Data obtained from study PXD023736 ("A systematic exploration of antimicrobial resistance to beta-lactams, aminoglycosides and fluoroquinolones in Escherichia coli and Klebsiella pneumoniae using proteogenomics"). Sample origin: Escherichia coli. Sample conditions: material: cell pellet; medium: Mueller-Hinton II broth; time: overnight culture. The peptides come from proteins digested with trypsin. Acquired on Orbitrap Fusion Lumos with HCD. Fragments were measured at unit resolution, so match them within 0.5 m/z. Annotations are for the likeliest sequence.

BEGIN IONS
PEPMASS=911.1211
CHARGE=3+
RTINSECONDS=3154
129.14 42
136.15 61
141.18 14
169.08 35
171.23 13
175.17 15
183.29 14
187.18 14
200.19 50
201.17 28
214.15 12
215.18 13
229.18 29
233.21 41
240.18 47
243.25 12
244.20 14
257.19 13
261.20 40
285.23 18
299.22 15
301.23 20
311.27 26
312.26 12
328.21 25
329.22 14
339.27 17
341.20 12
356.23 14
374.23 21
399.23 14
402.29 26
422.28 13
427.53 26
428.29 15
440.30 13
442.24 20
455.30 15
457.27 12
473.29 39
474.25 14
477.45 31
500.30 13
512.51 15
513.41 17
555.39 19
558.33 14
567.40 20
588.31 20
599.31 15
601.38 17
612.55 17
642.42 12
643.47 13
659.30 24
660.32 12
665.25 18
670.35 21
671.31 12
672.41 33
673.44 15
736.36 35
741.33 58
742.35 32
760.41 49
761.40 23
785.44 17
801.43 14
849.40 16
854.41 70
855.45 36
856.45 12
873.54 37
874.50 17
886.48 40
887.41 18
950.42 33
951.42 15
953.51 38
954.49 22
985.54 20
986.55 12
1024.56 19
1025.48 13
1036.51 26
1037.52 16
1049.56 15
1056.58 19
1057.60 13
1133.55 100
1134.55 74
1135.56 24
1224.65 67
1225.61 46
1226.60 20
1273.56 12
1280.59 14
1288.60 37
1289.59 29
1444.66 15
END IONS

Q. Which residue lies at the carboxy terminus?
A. Arginine (R).

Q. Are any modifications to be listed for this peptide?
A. Yes, oxidation on M24.

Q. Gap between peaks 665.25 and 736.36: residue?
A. With a residue mass of 71.04, alanine (A) matches the gap of 71.11.

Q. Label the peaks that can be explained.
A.
ion	m/z
y(1) +R	175.17
y(6)	665.25
y(7) +A	736.36
y(8) +I	849.40
y(9) +T	950.42
y(10) +V	1049.56
y(13) +PAA	1288.60
b(3) +FHA	356.23
b(5) +NE	599.31
b(6) +A	670.35
b(7) +A	741.33
b(9) +IV	953.51
b(9)(2+)	477.45
b(10) +A	1024.56
b(12)(2+) +QA	612.55
b(13) +G	1280.59
y(2)-18	214.15
a(2)	257.19
a(3)	328.21
a(4)	442.24
b(2) or y(3)-18	285.23
b(8) or y(17)(2+)	854.41
immonium Y	136.15
b(6) iso1	671.31
b(7) iso1	742.35
y(9) iso1	951.42
b(9) iso1	954.49
b(10) iso1	1025.48
y(13) iso1	1289.59

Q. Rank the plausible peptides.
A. FHANEAAIVAQAGYPAAVTIATNM(+15.99)AGR [very strong, 99%]

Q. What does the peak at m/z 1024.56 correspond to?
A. m/z 1024.56 = b(10); the first 10 residues (FHANEAAIVA), charge 1+.

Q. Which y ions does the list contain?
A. y1, y6, y7, y8, y9, y10 and y13.

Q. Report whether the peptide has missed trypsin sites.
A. No, none.

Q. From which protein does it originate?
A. Protein translocase subunit SecA (secA, Q8X996), residues 483 to 509.